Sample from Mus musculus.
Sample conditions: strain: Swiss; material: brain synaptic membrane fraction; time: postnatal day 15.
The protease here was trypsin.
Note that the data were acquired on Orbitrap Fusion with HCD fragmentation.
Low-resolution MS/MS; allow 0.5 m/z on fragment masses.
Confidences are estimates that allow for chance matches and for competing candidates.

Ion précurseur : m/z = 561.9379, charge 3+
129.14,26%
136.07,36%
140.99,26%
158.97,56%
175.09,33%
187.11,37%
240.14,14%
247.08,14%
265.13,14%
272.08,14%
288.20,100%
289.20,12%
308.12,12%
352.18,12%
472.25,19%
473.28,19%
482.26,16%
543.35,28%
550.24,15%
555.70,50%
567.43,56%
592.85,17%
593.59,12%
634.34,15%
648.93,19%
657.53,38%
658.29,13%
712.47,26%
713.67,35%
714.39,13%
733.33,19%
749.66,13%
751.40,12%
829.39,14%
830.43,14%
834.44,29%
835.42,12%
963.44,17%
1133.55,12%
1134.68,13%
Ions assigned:
y1 +R: 175.09
y2 +I: 288.20
y5 +CKD: 634.34
y6 +V: 733.33
y7 +T: 834.44
y8 +E: 963.44
y8^2: 482.26
y10 +GL: 1133.55
y10^2: 567.43
y11^2 +Y: 648.93
y13^2 +NS: 749.66
b2 +GE: 187.11
y8-18^2: 473.28
b7-18^2: 352.18
a2: 158.97
imm(Y): 136.07
y7 13C: 835.42
Best match: GENSYGLETVCKDIR (very high, 99%)
Error: -0.9 ppm | Intensity explained: 53% | Neutral mass: 1682.792 Da | Residues the ladder does not order: G1-E2, N3-S4, G6-L7, C11-D13